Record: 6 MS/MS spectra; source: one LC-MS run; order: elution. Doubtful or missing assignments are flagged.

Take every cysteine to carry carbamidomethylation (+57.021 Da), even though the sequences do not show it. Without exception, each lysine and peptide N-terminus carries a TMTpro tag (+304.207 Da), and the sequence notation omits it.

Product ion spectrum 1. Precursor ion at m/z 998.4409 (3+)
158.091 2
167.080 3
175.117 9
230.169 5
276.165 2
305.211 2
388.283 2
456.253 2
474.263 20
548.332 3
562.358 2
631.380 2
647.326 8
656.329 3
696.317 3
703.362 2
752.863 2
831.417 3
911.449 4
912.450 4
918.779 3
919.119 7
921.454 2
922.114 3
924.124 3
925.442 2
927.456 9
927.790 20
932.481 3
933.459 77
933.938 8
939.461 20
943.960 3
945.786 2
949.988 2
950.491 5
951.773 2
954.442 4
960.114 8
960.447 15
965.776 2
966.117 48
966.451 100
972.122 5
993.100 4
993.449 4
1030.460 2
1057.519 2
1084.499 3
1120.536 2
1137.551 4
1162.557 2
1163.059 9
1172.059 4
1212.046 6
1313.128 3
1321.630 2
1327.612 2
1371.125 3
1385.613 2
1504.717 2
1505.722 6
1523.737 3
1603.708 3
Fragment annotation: 175.12: y1 +R, 276.17: y2 +T, 474.26: y4 +PT, 696.32: y12 2+, 562.36: b2 +TR, 1030.46: b5 +S[Phospho]WD, 158.09: y1-NH3, 456.25: y4-H2O, 911.45: y9-H3PO4, 1137.55: y11-H3PO4, 647.33: y12-H3PO4 2+, 631.38: b3-H3PO4, 932.48: b5-H3PO4, 1504.72: b11-H3PO4, 752.86: b11-H3PO4 2+, 943.96: b14-H3PO4 2+, 965.78: p-H3PO4 3+, 305.21: intact tag
Interpretation: TRS[Phospho]WDSSSPVDRPEPEAAS[Phospho]PTTR
P(correct): 0.40
Also possible: TRSWDSSS[Phospho]PVDRPEPEAAS[Phospho]PTTR 0.20; TRSWDS[Phospho]SSPVDRPEPEAAS[Phospho]PTTR 0.15; TRSWDSS[Phospho]SPVDRPEPEAAS[Phospho]PTTR 0.10
These differ only in where the modification sits.
Species: Homo sapiens

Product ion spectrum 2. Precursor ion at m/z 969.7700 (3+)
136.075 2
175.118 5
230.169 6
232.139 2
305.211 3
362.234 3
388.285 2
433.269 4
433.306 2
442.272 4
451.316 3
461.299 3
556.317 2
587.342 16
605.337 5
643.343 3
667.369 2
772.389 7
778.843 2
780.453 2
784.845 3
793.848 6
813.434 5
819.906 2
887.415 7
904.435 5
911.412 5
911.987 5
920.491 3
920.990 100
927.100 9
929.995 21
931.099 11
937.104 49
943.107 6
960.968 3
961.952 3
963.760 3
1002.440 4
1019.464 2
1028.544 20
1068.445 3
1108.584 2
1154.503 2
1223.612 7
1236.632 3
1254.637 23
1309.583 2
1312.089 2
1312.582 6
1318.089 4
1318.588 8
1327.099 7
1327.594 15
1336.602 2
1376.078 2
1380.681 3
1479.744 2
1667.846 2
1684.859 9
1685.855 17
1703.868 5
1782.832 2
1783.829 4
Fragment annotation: 175.12: y1 +R, 232.14: y2 +G, 442.27: y4 +PL, 556.32: y5 +N, 643.34: y6 +S, 772.39: y7 +E, 887.42: y8 +D, 1002.44: y9 +D, 433.27: b1 +Q, 667.37: b3 +FS, 780.45: b4 +I, 1108.58: b7 +QAE, 1223.61: b8 +D, 1068.45: b15 2+, 793.85: y14-H3PO4 2+, 904.44: b13-H3PO4 2+, 961.95: b14-H3PO4 2+, 1019.46: b15-H3PO4 2+, 1318.09: b21-H3PO4 2+, 937.10: p-H3PO4 3+, 963.76: p-H2O 3+, 305.21: intact tag, 1318.59: b21-H3PO4 2+ iso1
Interpretation: QFSIQAEDERES[Phospho]TDDESNPLGR
P(correct): 0.65
Also possible: QFSIQAEDEREST[Phospho]DDESNPLGR 0.35
These differ only in where the modification sits.

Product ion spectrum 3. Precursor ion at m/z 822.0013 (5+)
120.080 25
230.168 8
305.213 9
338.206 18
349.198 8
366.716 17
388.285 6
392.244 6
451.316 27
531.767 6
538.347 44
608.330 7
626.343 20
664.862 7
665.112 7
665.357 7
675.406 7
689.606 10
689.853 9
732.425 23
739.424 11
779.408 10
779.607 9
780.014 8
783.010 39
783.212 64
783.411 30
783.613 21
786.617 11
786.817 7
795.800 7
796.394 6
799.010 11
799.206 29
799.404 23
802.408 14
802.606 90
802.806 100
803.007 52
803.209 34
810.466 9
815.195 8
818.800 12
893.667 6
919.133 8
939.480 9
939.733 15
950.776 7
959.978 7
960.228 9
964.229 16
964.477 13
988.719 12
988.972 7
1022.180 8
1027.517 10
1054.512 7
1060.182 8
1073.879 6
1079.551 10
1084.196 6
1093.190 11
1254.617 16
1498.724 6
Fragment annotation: 451.32: y1 +K, 538.35: y2 +S, 675.41: y3 +H, 338.21: y3 2+, 732.43: y4 +G, 366.72: y4 2+, 392.24: b1 +S, 626.34: b3 +FS, 739.42: b4 +L, 810.47: b5 +A, 608.33: b3-H2O, 1254.62: b10-H3PO4, 802.41: p-H3PO4 5+, 120.08: immonium F, 305.21: intact tag
Interpretation: SFSLASSSNS[Phospho]PIS[Phospho]QRRPSQNAISFFNVGHSK
P(correct): 0.10
Also possible: SFSLASSSNS[Phospho]PISQRRPS[Phospho]QNAISFFNVGHSK 0.10; SFSLAS[Phospho]SSNSPIS[Phospho]QRRPSQNAISFFNVGHSK 0.10; SFSLAS[Phospho]SSNSPISQRRPS[Phospho]QNAISFFNVGHSK 0.10
These differ only in where the modification sits.

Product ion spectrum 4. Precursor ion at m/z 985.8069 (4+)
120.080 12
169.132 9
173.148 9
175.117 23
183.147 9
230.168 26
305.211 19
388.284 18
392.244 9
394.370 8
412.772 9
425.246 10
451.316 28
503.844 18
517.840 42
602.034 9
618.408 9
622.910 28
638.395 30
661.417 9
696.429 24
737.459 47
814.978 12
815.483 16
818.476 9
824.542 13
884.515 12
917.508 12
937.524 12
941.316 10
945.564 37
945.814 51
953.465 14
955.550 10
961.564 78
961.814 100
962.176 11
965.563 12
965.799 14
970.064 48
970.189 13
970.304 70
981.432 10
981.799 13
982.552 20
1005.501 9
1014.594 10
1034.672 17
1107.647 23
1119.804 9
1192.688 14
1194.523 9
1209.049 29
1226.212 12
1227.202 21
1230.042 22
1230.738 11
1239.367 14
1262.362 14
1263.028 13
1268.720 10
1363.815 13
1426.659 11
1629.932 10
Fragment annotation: 175.12: y1 +R, 638.40: y6, 737.46: y7 +V, 965.56: y9 +LD, 1192.69: y11 +NL, 1107.65: y18 2+, 392.24: b1 +S, 824.54: b2 +K, 412.77: b2 2+, 1034.67: b4 +PI, 517.84: b4 2+, 622.91: b6 2+ +PI, 696.43: b7 2+ +M[Oxidation], 425.25: y4-NH3, 1226.21: y21-H3PO4 2+, 814.98: b10-H3PO4 2+, 305.21: intact tag, 815.48: b10-H3PO4 2+ iso1
Interpretation: SKPIPIM[Oxidation]PAS[Phospho]PQKGHAVNLLDVPVPVAR
P(correct): 0.90
Also possible: none found
Molecular formula: C157[13C]21H299N40[15N]6O48PS
Share of listed intensity explained: 28%

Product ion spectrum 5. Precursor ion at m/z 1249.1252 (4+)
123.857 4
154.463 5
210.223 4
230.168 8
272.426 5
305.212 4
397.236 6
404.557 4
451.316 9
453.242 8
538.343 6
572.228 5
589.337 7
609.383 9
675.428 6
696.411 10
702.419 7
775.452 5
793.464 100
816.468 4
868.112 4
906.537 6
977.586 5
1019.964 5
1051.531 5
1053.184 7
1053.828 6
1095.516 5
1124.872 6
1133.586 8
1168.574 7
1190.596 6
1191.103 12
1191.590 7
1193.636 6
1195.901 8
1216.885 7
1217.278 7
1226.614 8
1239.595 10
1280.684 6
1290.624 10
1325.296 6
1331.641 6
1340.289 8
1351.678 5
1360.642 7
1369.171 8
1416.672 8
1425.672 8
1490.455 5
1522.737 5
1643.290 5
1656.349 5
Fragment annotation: 451.32: y1 +K, 538.34: y2 +S, 609.38: y3 +A, 696.41: y4 +S, 793.46: y5 +P, 397.24: y5 2+, 906.54: y6 +L, 977.59: y7 +A, 1280.68: y10 +STD, 589.34: b2 +FH, 702.42: b3 +I, 816.47: b4 +N, 1360.64: b8, 1190.60: b14 2+, 1290.62: b16 2+ +AE, 775.45: y5-H2O, 1425.67: b19-H3PO4 2+, 453.24: internal PNLQ, 675.43: internal EKL, 305.21: intact tag, 1191.10: b14 2+ iso1
Interpretation: FHINWEDNTEKLEDAES[Phospho]SNPNLQSLLSTDALPSASK
P(correct): 0.35
Also possible: FHINWEDNTEKLEDAESS[Phospho]NPNLQSLLSTDALPSASK 0.30; FHINWEDNTEKLEDAESSNPNLQS[Phospho]LLSTDALPSASK 0.20
These differ only in where the modification sits.
Species: Homo sapiens

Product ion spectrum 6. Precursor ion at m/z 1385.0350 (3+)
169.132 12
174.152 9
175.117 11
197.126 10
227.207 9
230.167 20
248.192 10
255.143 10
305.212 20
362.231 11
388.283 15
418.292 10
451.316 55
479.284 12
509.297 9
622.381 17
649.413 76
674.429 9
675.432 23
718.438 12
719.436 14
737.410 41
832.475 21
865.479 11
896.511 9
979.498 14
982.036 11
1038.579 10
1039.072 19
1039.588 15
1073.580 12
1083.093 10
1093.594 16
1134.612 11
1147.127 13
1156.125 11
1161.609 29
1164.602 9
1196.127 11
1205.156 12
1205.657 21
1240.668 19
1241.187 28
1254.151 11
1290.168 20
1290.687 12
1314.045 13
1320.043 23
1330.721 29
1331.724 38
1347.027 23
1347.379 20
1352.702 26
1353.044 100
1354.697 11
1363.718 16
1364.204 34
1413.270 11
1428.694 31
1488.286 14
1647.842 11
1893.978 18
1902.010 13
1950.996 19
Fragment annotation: 451.32: y1 +K, 649.41: y3 +PT, 1428.69: y10, 362.23: b1 +G, 509.30: b2 +F, 622.38: b3 +I, 737.41: b4 +D, 979.50: b6 +QN, 1254.15: b17 2+, 718.44: y4-H3PO4, 832.48: y5-H3PO4, 1134.61: y8-H3PO4, 1330.72: y10-H3PO4, 1161.61: b8-H3PO4, 896.51: b11-H3PO4 2+, 982.04: b13-H3PO4 2+, 1038.58: b14-H3PO4 2+, 1205.16: b17-H3PO4 2+, 1240.67: b18-H3PO4 2+, 1354.70: b19-NH3 2+, 305.21: intact tag, 1039.07: b14-H3PO4 2+ iso1, 1205.66: b17-H3PO4 2+ iso1, 1331.72: y10-H3PO4 iso1
Interpretation: GFIDQNLS[Phospho]PTKGNISFVAFPVSNTNS[Phospho]PTK
P(correct): 0.98
Also possible: none found
Molecular formula: C162[13C]21H291N39[15N]6O59P2
Share of listed intensity explained: 44%
Species: Homo sapiens

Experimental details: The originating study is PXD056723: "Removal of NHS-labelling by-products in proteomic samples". The study covers Homo sapiens and Bos taurus. Experimental condition: strain: Expi293; material: cell line tryptic peptides; treatment: pooled quench conditions; extract: phosphopeptide enriched (Zr IMAC); pooled channels: Tris, hydroxylamine, methylamine quench. The digesting enzyme was trypsin. MS instrument: Orbitrap Ascend | fragmentation: HCD.